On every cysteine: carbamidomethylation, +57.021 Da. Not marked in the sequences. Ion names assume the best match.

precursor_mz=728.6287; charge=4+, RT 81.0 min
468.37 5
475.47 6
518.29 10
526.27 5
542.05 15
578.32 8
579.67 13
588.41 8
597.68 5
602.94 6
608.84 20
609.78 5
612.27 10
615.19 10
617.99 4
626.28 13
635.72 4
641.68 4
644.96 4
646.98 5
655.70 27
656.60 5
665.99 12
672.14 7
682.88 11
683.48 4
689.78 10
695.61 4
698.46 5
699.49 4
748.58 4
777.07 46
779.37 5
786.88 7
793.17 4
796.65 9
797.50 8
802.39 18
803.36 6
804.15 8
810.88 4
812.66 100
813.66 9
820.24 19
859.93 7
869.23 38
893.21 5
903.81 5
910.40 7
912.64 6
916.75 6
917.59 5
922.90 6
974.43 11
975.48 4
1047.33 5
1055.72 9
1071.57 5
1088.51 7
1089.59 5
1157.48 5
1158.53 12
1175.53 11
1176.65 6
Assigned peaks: 526.27 is y4 | 802.39 is y6 +FE | 974.43 is y8 +GD | 1088.51 is y9 +N | 1175.53 is y10 +S | 612.27 is b5 | 777.07 is b13++ | 518.29 is b13+++ | 812.66 is b14++ +A | 542.05 is b14+++ | 869.23 is b15++ +I | 608.84 is b16+++ +S | 665.99 is b18+++ +NG | 1055.72 is b19++ +D | 1157.48 is y10-H2O | 1158.53 is y10-NH3 | 803.36 is y6 isotope | 975.48 is y8 isotope | 1089.59 is y9 isotope | 1176.65 is y10 isotope
Putative peptide: KQEIIKVTEQLIEAISNGDFES[+27.9949]YTK
P(correct): 0.55
Other possibilities: KQEIIKVTEQLIEAISNGDFESYT[+27.9949]K, 0.35
The fragments leave the site open.
Observed mass: 2910.486 Da

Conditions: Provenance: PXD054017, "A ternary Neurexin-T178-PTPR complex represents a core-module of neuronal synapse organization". Species listed for the study: Mus musculus and Rattus norvegicus. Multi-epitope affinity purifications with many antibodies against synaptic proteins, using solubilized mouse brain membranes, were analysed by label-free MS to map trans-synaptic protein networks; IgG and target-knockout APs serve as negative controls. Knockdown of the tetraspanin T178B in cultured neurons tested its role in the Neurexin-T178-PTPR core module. Recorded for this sample: material: brain membrane fraction; treatment: affinity purification with anti-GBRA1; method: Orbitrap Elite, CID top10. The sample was digested using trypsin. Fragment masses are of low resolution, good to about 0.5 m/z.